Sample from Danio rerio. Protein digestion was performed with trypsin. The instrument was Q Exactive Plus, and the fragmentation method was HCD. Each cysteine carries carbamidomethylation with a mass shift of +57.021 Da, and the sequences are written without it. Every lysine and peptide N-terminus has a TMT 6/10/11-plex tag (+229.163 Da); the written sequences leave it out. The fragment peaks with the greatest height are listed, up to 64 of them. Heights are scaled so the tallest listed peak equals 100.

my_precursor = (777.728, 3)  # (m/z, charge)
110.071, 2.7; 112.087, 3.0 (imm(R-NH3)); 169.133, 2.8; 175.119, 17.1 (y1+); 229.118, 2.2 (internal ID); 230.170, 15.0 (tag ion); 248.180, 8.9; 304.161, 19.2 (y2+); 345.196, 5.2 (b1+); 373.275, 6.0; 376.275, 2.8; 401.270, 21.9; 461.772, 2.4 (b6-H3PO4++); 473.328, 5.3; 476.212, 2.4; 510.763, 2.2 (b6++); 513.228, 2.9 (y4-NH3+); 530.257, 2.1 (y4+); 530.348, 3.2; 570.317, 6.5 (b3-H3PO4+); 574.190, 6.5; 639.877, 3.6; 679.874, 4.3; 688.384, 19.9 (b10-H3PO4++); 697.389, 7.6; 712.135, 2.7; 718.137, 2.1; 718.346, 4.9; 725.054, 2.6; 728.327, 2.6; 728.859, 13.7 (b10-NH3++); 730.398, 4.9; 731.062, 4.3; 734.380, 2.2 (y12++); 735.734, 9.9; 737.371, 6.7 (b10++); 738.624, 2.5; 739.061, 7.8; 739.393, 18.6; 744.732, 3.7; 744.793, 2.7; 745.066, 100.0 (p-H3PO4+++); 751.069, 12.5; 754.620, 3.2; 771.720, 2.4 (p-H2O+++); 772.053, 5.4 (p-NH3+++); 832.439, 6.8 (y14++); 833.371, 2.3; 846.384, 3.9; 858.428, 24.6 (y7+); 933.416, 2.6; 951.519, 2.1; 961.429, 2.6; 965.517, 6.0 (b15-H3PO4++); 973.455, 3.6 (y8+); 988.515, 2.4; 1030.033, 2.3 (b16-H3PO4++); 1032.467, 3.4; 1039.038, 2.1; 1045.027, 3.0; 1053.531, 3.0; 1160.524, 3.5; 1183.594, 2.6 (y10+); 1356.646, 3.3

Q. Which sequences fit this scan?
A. DRS[Phospho]PVRQPIDNLTPEER
How sure: 99%

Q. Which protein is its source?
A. RNA-binding motif protein 39a (rbm39a, Q803H1), residues 130 to 146.